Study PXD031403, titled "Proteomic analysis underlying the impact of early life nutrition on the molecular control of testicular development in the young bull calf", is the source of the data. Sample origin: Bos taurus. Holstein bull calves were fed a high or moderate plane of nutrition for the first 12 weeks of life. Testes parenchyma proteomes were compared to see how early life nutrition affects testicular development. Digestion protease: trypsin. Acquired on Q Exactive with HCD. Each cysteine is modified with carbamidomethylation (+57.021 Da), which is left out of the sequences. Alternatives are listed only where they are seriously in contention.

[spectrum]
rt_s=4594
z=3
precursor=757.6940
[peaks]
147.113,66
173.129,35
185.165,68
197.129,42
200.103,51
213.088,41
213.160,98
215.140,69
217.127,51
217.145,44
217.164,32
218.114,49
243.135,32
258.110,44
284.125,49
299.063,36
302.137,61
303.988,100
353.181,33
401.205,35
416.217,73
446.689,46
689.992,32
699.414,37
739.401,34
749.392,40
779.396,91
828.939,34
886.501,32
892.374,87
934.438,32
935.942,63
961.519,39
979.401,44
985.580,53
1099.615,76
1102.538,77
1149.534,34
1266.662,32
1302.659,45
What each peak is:
147.113,y1
892.374,y8
446.689,y8²⁺
979.401,y9
935.942,y18²⁺
302.137,b3
401.205,b4
213.088,b2-H2O
284.125,b3-H2O
Likeliest peptide: ETAVPGPLGIEDISPSM[Oxidation]SPDDK 0.60
Observed mass: 2270.060 Da